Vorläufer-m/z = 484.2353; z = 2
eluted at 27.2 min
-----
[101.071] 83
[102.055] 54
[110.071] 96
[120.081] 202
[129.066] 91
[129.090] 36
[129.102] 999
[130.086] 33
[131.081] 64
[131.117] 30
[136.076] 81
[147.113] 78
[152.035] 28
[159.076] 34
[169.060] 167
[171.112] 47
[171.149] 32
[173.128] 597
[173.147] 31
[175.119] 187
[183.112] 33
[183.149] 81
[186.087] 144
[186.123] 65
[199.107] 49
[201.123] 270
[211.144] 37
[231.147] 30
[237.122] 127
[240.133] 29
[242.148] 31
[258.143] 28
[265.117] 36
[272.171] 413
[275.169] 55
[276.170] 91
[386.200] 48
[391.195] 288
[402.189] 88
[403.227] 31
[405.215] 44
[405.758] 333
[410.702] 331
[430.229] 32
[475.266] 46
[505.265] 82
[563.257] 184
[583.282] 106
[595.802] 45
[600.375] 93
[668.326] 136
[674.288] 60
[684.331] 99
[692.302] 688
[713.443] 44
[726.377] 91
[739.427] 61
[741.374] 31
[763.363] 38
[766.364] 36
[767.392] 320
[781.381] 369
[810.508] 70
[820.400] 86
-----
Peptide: FKEC[+57.0215]LDR
Conf.: 99%
Elemental formula: C41H66N12O13S | Calculated mass: 966.4593 Da | Bond coverage: 5 of 6 | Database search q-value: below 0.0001 | Measured neutral mass: 966.456 Da
Peak labels: 102.055 -> Imm-E, 120.081 -> Imm-F, 175.119 -> y1, 276.170 -> b2, 386.200 -> y3-NH3, 402.189 -> y6-NH3 2+, 403.227 -> y3, 405.215 -> b3, 410.702 -> y6 2+, 563.257 -> y4, 674.288 -> y5-H2O, 692.302 -> y5, 820.400 -> y6

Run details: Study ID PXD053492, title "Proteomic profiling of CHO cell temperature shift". The sample was prepared from Cricetulus griseus. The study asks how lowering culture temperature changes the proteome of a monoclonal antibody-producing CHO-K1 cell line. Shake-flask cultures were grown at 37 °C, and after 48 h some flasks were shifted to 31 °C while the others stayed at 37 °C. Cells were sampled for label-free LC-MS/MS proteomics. Sample conditions: strain: CHO-K1 (monoclonal antibody producing); material: cells; medium: SFM-II; treatment: 37 °C (no shift). Digest: trypsin. Fragmentation: HCD; instrument: Orbitrap Eclipse.